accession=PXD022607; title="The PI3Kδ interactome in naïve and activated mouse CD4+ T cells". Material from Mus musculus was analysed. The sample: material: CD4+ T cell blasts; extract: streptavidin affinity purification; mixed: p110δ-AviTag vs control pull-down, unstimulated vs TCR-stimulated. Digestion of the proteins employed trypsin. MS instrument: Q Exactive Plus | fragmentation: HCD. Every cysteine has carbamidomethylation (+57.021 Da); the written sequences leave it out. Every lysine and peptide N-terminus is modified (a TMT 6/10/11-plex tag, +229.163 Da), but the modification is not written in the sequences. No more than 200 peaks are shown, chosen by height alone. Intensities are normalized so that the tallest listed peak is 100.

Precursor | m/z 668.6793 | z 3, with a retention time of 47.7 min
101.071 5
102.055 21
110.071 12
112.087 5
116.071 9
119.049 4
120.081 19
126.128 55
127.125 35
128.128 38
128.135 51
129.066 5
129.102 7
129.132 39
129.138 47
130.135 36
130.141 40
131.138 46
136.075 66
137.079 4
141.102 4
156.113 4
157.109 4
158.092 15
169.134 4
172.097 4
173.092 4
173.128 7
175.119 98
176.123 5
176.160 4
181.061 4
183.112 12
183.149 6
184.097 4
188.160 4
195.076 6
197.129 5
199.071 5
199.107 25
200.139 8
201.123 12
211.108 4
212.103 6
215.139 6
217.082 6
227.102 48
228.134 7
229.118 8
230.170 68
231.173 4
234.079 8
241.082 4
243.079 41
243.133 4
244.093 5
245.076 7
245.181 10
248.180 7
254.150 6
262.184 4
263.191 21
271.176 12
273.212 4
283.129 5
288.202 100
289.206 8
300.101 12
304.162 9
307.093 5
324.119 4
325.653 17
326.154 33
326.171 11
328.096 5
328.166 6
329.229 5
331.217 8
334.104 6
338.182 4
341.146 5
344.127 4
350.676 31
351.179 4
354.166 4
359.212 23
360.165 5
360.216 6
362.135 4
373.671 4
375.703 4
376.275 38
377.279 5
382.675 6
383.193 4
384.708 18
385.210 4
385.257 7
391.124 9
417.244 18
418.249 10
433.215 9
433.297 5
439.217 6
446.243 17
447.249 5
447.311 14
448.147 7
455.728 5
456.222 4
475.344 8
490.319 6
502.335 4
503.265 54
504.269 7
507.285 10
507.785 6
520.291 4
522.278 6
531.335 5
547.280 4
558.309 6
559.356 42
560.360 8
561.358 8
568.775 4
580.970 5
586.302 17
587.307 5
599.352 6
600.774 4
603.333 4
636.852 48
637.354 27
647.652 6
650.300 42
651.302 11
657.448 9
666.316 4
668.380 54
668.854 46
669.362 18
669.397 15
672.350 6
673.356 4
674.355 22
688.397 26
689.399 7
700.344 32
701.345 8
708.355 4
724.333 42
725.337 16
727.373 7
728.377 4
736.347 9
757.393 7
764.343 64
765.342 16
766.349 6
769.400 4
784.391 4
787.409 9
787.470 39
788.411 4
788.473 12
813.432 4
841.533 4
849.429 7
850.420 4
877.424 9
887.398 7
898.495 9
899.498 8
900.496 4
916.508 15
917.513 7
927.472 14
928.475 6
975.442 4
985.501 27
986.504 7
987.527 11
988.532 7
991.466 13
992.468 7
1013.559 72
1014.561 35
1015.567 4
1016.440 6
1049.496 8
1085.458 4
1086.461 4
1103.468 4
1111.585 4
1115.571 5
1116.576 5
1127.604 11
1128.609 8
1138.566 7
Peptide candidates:
* ESGM(ox)NLNPEVEGTLIR, probability 0.99
Modifications: oxidation on M4
Calculated monoisotopic mass: 2003.0196 Da
Precursor mass error: -1.8 ppm
Bond coverage: 14 of 15
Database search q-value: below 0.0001
From protein: Ribosome-recycling factor, mitochondrial (Mrrf, Q9D6S7)
Measured neutral mass: 2003.016 Da
Order not shown by the fragments: T13-L14
Peak assignments: 102.055 -> imm(E), 112.087 -> imm(R-NH3), 126.128 -> tag reporter, 127.125 -> tag reporter, 128.128 -> tag reporter, 128.135 -> tag reporter, 129.132 -> tag reporter, 129.138 -> tag reporter, 130.135 -> tag reporter, 130.141 -> tag reporter, 131.138 -> tag reporter, 157.109 -> y1-H2O, 158.092 -> y1-NH3, 175.119 -> y1, 176.123 -> y1 isotope, 230.170 -> intact tag, 231.173 -> intact tag isotope, 271.176 -> y2-NH3, 288.202 -> y2, 289.206 -> y2 isotope, 326.171 -> int. PEV, 331.217 -> a1, 341.146 -> int. NPE, 359.212 -> b1, 360.216 -> b1 isotope, 446.243 -> b2, 447.249 -> b2 isotope, 502.335 -> y4, 503.265 -> b3, 504.269 -> b3 isotope, 507.285 -> y9²⁺, 507.785 -> y9²⁺ isotope, 559.356 -> y5, 560.360 -> y5 isotope, 586.302 -> b4-CH4SO, 587.307 -> b4-CH4SO isotope, 650.300 -> b4, 651.302 -> b4 isotope, 688.397 -> y6, 689.399 -> y6 isotope, 700.344 -> b5-CH4SO, 701.345 -> b5-CH4SO isotope, 736.347 -> a5, 764.343 -> b5, 765.342 -> b5 isotope, 766.349 -> b5 2nd isotope, 787.470 -> y7, 788.473 -> y7 isotope, 813.432 -> b6-CH4SO, 849.429 -> a6, 877.424 -> b6, 898.495 -> y8-H2O, 899.498 -> y8-H2O isotope, 900.496 -> y8-H2O 2nd isotope, 916.508 -> y8, 917.513 -> y8 isotope, 927.472 -> b7-CH4SO, 928.475 -> b7-CH4SO isotope, 991.466 -> b7, 992.468 -> b7 isotope, 1013.559 -> y9, 1014.561 -> y9 isotope, 1015.567 -> y9 2nd isotope, 1127.604 -> y10, 1128.609 -> y10 isotope